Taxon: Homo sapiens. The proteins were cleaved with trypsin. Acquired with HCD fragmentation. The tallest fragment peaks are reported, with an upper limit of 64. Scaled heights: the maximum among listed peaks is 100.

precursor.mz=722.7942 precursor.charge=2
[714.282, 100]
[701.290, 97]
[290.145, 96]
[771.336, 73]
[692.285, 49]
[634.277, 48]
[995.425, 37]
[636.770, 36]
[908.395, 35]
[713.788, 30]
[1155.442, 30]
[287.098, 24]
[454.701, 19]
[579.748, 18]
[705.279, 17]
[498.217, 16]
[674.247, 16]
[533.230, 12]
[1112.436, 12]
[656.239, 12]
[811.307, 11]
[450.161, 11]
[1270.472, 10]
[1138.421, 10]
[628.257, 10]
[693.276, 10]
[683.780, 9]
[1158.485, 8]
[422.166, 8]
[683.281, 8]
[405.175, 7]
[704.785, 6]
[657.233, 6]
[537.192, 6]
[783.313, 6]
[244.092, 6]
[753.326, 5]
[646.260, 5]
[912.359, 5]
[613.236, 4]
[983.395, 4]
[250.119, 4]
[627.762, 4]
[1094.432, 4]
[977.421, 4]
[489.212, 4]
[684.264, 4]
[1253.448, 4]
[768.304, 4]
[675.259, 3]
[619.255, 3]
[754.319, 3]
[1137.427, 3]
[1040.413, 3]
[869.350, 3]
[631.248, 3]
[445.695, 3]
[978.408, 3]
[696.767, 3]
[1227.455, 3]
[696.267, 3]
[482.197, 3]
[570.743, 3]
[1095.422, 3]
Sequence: [+43.0058]-ENYSHHTQDDR
How sure: 0.99
Modified residues: carbamylation on the N-terminus; Molecular formula: C57H81N21O24; Intensity explained: 74%; Bond coverage: 10 of 10; Source protein: TATA-binding protein-associated factor 2N (TAF15, Q92804); Position in protein: 154-164; Protein's organism: Homo sapiens; Measured neutral mass: 1443.574 Da; Stretches of unproven order: none
Ion assignments: 244.092 int. QD | 287.098 b2 | 290.145 y2 | 405.175 y3 | 422.166 a3 | 445.695 y7-H2O^2 | 450.161 b3 | 454.701 y7^2 | 482.197 int. HTQD | 489.212 y8-H2O^2 | 498.217 y8^2 | 533.230 y4 | 537.192 b4 | 570.743 y9-H2O^2 | 579.748 y9^2 | 627.762 y10-H2O^2 | 628.257 y10-NH3^2 | 634.277 y5 | 636.770 y10^2 | 646.260 a5 | 656.239 b5-H2O | 674.247 b5 | 713.788 p-H2O^2 | 714.282 p-NH3^2 | 753.326 y6-H2O | 771.336 y6 | 783.313 a6 | 811.307 b6 | 908.395 y7 | 912.359 b7 | 977.421 y8-H2O | 978.408 y8-NH3 | 995.425 y8 | 1040.413 b8 | 1137.427 b9-H2O | 1138.421 b9-NH3 | 1155.442 b9 | 1158.485 y9 | 1253.448 b10-NH3 | 1270.472 b10